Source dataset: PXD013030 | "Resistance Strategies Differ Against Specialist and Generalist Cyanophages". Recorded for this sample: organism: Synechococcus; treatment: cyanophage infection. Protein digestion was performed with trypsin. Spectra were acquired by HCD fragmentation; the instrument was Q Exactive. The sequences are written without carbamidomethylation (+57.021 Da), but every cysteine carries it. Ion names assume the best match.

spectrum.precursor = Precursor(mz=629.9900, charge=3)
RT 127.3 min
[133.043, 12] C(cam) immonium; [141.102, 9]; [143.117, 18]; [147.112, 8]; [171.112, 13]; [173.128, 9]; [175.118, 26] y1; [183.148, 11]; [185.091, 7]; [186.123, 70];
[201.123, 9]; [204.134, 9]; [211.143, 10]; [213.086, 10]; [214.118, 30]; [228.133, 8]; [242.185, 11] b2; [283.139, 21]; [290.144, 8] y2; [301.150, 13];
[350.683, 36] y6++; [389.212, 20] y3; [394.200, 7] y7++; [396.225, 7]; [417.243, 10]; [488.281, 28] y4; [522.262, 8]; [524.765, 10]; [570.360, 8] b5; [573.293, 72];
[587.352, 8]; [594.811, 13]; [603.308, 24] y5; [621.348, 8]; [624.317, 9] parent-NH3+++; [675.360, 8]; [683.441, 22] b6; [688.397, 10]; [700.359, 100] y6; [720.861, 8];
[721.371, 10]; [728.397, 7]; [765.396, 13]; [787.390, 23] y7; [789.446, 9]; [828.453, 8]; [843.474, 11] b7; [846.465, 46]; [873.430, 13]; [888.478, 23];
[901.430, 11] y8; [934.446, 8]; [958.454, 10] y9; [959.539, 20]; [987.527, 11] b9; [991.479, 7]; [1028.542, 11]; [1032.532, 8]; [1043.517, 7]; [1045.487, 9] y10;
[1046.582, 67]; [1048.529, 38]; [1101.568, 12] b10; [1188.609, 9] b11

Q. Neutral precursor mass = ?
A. From (m/z − 1.00728) × 3 we get 1886.948 Da.

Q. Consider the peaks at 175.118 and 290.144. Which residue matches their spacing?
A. gap=115.026; residue=aspartate (D); residue mass=115.027

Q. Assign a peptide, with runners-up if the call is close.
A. KLLQSLCSGNSPDVVDR
Confidence: very strong
Could also be: none in contention

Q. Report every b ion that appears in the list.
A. b2, b5, b6, b7, b9, b10 and b11.

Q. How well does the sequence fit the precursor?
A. Since the calculated m/z is 629.9913, the error works out to -2.0 ppm.

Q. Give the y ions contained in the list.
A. y1, y2, y3, y4, y5, y6, y7, y8, y9 and y10.

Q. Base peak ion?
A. m/z 700.359 is assigned as y6, that is, the last 6 residues (PDVVDR), charge 1+.